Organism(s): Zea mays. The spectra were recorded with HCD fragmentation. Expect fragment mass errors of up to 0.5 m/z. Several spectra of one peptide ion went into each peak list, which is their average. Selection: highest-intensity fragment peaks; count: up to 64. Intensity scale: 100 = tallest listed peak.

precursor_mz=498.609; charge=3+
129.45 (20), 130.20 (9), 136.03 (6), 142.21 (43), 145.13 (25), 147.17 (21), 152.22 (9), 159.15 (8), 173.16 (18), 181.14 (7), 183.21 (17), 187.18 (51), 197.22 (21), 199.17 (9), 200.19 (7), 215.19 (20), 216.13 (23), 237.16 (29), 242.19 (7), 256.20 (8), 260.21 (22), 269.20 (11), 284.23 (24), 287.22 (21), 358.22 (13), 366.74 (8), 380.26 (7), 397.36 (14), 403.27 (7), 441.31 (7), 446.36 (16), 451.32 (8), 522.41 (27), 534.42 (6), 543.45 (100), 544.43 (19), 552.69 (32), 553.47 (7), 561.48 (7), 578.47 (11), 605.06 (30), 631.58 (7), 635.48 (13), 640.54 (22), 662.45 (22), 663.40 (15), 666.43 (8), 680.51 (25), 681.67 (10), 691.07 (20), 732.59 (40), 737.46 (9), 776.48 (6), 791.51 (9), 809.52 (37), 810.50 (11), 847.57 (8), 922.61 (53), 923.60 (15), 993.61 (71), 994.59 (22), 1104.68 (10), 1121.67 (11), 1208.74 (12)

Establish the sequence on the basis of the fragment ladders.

The precursor m/z of 498.609 at charge 3+ translates to a neutral mass of 1492.805 Da.

y-ion series, C-terminus onward, starting at 19.018 (water plus a proton):
y1 147.17: +128.15 = K/Q
y2 260.21: +113.04 = L/I
y3 446.36: +186.15 = W
y4 543.45: +97.09 = P
y5 680.51: +137.06 = H
y6 809.52: +129.01 = E
y7 922.61: +113.09 = L/I
y8 993.61: +71.00 = A
y9 1121.67: +128.06 = K/Q
y10 1208.74: +87.07 = S
The whole peptide (MH+) lies 285.07 above the last y ion, matching a gap (could be E + R, or V + W, in either order)

Together the steps give <285.07>S(K/Q)ALEHPWL(K/Q), with each open stretch written as its mass. I and L are not distinguished.

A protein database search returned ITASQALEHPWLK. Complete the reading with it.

285.07: ITA, 285.169 by calculation
The whole peptide comes to 1492.804 Da, against 1492.805 measured.

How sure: 0.99
Explained peaks: 130.20 = y1-NH3, 147.17 = y1, 159.15 = immonium W, 187.18 = a2, 197.22 = b2-H2O, 215.19 = b2, 242.19 = y2-H2O, 260.21 = y2, 446.36 = y3, 543.45 = y4, 544.43 = y4 isotope, 561.48 = y9²⁺, 605.06 = y10²⁺, 631.58 = y11-H2O²⁺, 640.54 = y11²⁺, 662.45 = y5-H2O, 680.51 = y5, 681.67 = y5 isotope, 691.07 = y12²⁺, 791.51 = y6-H2O, 809.52 = y6, 810.50 = y6 isotope, 922.61 = y7, 923.60 = y7 isotope, 993.61 = y8, 994.59 = y8 isotope, 1104.68 = y9-NH3, 1121.67 = y9, 1208.74 = y10